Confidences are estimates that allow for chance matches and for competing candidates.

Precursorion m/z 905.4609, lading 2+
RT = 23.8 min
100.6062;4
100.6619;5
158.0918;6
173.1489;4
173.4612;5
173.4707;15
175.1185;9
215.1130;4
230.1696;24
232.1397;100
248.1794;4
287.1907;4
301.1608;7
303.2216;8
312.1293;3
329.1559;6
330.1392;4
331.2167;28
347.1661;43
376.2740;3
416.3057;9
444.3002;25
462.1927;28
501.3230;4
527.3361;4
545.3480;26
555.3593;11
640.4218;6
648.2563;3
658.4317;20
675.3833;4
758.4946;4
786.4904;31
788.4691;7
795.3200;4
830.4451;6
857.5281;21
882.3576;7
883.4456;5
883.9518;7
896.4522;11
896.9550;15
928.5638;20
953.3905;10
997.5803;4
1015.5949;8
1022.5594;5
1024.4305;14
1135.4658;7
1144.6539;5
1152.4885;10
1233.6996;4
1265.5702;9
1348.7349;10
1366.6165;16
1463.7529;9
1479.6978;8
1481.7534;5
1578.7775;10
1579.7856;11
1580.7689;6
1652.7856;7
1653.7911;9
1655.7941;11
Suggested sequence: [+229.1629]-TITLQAASFADDN[+0.9840]GR, 99%
Elemental formula: C74[13C]4H125N20[15N]O28
Error: -1.9 ppm
Matched intensity: 81%
Bonds covered: 14 of 14
Neutral mass: 1808.907 Da
Order not fixed by the main ion series: none
Assignments:
100.6062;4 n/a
100.6619;5 n/a
158.0918;6 y1-NH3+
173.1489;4 n/a
173.4612;5 n/a
173.4707;15 n/a
175.1185;9 y1+
215.1130;4 y2-NH3+
230.1696;24 tag ion
232.1397;100 y2+
248.1794;4 n/a
287.1907;4 n/a
301.1608;7 n/a
303.2216;8 a1+
312.1293;3 n/a
329.1559;6 y3-H2O+
330.1392;4 y3-NH3+
331.2167;28 b1+
347.1661;43 y3+
376.2740;3 n/a
416.3057;9 a2+
444.3002;25 b2+
462.1927;28 y4+
501.3230;4 n/a
527.3361;4 b3-H2O+
545.3480;26 b3+
555.3593;11 n/a
640.4218;6 b4-H2O+
648.2563;3 y6+
658.4317;20 b4+
675.3833;4 n/a
758.4946;4 a5+
786.4904;31 b5+
788.4691;7 n/a
795.3200;4 y7+
830.4451;6 n/a
857.5281;21 b6+
882.3576;7 y8+
883.4456;5 n/a
883.9518;7 n/a
896.4522;11 parent-H2O++
896.9550;15 parent-H2O++ isotope
928.5638;20 b7+
953.3905;10 y9+
997.5803;4 b8-H2O+
1015.5949;8 b8+
1022.5594;5 n/a
1024.4305;14 y10+
1135.4658;7 y11-NH3+
1144.6539;5 b9-H2O+
1152.4885;10 y11+
1233.6996;4 b10+
1265.5702;9 y12+
1348.7349;10 b11+
1366.6165;16 y13+
1463.7529;9 b12+
1479.6978;8 y14+
1481.7534;5 n/a
1578.7775;10 b13+
1579.7856;11 b13+ isotope
1580.7689;6 n/a
1652.7856;7 n/a
1653.7911;9 n/a
1655.7941;11 n/a

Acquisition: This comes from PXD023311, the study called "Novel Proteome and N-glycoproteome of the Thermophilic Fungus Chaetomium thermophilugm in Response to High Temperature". Sample: Thermochaetoides thermophila. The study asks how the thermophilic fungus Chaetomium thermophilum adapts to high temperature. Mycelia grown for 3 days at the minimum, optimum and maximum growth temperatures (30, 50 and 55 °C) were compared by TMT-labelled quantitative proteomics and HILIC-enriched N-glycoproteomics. Proteins were digested with trypsin. Measured on Q Exactive Plus (HCD).